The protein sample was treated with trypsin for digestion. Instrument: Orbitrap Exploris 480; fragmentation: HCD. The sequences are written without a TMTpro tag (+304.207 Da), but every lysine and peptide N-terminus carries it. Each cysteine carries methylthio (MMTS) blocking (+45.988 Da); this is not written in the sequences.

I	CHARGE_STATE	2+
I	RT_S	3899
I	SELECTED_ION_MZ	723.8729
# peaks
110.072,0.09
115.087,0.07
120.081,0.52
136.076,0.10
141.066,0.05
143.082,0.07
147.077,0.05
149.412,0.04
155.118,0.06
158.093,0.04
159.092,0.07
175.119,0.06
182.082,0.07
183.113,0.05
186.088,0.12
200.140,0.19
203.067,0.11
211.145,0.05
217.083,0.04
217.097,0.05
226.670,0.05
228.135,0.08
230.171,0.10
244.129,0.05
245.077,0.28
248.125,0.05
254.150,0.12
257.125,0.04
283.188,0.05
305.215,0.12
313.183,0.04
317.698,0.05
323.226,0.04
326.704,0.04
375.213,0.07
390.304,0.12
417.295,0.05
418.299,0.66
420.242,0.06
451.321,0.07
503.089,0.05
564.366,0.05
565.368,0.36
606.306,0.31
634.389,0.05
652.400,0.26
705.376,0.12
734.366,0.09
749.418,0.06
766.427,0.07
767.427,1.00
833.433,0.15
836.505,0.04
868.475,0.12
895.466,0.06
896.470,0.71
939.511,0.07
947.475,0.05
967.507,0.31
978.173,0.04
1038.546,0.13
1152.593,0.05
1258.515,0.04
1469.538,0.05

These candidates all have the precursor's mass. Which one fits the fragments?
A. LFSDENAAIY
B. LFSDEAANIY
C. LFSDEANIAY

LFSDEAANIY, choice B.

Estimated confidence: near certain
Assignments: 115.087: AA-CO internal; 120.081: imm(F); 136.076: imm(Y); 143.082: AA internal; 158.093: AN-CO internal; 182.082: y1; 186.088: AN internal; 200.140: NI-CO internal; 203.067: SD internal; 217.083: DE-CO internal; 228.135: NI internal; 245.077: DE internal; 257.125: AAN internal; 305.215: tag ion; 390.304: a1; 418.299: b1; 565.368: b2; 634.389: b3-H2O; 652.400: b3; 749.418: b4-H2O; 767.427: b4; 868.475: a5; 896.470: b5; 939.511: a6; 967.507: b6; 1038.546: b7; 1152.593: b8